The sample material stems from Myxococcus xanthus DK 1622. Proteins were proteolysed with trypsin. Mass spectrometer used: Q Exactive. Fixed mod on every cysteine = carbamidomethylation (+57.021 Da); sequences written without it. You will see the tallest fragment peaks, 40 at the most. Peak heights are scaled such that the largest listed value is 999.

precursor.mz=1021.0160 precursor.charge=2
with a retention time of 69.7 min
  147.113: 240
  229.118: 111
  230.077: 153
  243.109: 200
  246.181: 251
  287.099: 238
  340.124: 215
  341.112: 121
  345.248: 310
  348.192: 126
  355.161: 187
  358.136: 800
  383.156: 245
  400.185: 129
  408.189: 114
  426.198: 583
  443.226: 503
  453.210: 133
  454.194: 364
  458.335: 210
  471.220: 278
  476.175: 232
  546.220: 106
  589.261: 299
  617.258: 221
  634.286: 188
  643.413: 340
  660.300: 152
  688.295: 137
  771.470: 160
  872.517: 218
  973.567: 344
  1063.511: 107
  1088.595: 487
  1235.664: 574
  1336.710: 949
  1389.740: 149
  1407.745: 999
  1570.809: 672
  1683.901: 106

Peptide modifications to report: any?
No, none.

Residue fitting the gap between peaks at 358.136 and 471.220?
Difference 113.084, in line with leucine or isoleucine (L/I) (residue mass 113.084).

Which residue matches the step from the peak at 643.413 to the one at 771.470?
Difference 128.057, in line with glutamine (Q) (residue mass 128.059).

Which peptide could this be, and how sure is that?
AGNDLYATFDTTQGQIVVK [0.99]

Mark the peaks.
1407.745: y13+, 1336.710: y12+, 358.136: b4+, 1570.809: y14+, 1235.664: y11+, 443.226: a5+, 1088.595: y10+, 454.194: b5-NH3+, 973.567: y9+, 643.413: y6+, 345.248: y3+, 471.220: b5+, 246.181: y2+, 147.113: y1+, 287.099: int GND, 617.258: b6-NH3+, 872.517: y8+, 340.124: b4-H2O+, 458.335: y4+, 243.109: b3+, 634.286: b6+, 771.470: y7+, 230.077: int ND, 1389.740: y13-H2O+, 688.295: b7-NH3+, 453.210: b5-H2O+, 400.185: int GNDL, 348.192: int LYA, 341.112: b4-NH3+, 229.118: int DL, 1683.901: y15+

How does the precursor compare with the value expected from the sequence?
Referenced to the computed m/z of 1021.0155, the error is +0.5 ppm.

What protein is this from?
Peptidyl-prolyl cis-trans isomerase (MXAN_3764, Q1D5X7), residues 24 to 42.